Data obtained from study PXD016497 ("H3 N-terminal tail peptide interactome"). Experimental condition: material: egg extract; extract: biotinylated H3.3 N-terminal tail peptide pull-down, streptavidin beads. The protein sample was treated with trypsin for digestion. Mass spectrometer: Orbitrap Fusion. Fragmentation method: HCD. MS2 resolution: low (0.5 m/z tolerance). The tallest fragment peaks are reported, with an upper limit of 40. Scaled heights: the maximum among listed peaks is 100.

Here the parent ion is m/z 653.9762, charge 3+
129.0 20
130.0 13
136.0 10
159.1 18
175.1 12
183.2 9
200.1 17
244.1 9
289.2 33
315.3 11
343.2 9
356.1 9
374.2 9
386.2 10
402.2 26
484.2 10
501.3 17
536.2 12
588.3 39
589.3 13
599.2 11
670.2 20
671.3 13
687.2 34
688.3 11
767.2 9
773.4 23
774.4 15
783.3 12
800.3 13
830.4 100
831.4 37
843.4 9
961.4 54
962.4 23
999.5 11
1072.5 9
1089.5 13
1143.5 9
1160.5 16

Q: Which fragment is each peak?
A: 175.1 is y1, 289.2 is y3, 402.2 is y4, 588.3 is y5, 773.4 is y7, 830.4 is y8, 961.4 is y9, 1089.5 is y10, 1160.5 is y11, 687.2 is b6, 800.3 is b7, 999.5 is b9, 1143.5 is y11-17, 484.2 is b4-18, 599.2 is b5-17, 670.2 is b6-17, 783.3 is b7-17, 159.1 is immonium W, 589.3 is y5 M+1, 688.3 is b6 M+1, 831.4 is y8 M+1, 962.4 is y9 M+1

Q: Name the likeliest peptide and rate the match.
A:
  WDAENAIAQMGGQWLGGR (confidence 99%)

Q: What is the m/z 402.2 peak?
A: The ion at m/z 402.2 is y4, corresponding to the last 4 residues (LGGR), charge 1+.